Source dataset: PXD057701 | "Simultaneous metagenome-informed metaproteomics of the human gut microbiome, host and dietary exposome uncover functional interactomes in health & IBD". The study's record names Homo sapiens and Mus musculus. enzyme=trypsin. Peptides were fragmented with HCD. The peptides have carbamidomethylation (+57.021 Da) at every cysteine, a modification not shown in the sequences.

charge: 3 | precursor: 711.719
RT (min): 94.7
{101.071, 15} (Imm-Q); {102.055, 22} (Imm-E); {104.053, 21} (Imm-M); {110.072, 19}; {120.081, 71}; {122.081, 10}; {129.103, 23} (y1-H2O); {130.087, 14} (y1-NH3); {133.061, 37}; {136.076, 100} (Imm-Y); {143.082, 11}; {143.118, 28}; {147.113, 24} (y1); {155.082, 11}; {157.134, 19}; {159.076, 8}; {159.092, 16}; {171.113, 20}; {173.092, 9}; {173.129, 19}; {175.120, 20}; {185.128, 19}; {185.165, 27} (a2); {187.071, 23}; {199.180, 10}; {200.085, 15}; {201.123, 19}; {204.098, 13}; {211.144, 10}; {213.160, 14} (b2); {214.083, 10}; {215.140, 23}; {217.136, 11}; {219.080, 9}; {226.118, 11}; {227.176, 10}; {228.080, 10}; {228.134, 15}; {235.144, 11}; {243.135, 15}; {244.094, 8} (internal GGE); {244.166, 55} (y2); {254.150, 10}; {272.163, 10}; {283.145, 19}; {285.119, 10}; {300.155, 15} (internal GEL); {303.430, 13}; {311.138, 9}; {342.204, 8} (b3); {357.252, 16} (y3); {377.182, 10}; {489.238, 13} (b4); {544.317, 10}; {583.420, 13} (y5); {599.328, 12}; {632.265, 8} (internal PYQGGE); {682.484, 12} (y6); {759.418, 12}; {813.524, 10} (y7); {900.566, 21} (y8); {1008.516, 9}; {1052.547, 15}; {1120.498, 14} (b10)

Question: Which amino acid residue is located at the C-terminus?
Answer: Lysine (K)

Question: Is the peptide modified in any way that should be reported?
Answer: Yes. To be listed: oxidation on M4.

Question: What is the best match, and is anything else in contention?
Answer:
- VLEM[Oxidation]PYQGGELSMVILLPK 0.99

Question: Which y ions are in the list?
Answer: y1, y2, y3, y5, y6, y7 and y8.

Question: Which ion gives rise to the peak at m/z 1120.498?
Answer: At m/z 1120.498: b10, corresponding to the first 10 residues (VLEMPYQGGE), charge 1+.

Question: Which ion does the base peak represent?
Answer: You are looking at Imm-Y at m/z 136.076, which corresponds to the immonium ion of tyrosine.